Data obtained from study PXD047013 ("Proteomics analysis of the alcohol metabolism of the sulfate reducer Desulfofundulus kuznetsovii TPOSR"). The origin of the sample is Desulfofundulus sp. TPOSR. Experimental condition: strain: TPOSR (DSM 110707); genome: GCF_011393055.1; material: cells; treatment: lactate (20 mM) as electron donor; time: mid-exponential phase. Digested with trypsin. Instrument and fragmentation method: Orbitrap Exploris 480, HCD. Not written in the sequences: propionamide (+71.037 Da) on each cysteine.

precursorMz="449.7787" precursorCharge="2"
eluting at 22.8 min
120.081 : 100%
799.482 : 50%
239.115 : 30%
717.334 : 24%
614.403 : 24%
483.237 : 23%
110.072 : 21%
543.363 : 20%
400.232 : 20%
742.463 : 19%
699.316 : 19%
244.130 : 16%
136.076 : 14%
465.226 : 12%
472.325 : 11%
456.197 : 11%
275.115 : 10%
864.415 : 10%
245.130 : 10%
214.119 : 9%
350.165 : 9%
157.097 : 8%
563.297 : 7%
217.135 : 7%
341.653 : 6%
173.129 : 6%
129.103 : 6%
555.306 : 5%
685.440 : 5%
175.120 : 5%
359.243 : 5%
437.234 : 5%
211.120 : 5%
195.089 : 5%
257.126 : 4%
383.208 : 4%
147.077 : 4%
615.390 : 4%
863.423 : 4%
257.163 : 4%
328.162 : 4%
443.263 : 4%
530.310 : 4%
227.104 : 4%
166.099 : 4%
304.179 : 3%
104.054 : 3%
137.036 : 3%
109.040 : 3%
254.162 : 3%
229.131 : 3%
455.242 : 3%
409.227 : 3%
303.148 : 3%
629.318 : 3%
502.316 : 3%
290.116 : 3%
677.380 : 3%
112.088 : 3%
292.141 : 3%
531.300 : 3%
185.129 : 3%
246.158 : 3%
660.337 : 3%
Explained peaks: 112.09 is imm. R-NH3, 129.10 is a2, 157.10 is b2, 175.12 is y1, 214.12 is b3, 229.13 is y2-NH3, 246.16 is y2, 257.13 is int(GGAA), 359.24 is y3, 409.23 is b6-H2O, 472.33 is y4, 543.36 is y5, 614.40 is y6, 685.44 is y7, 742.46 is y8, 799.48 is y9
Candidate: VGGAAALIAR (prob. 50%); else VGGAAALLAR (prob. 50%)
Mass alone cannot separate the I and L versions.
Measured neutral mass: 897.543 Da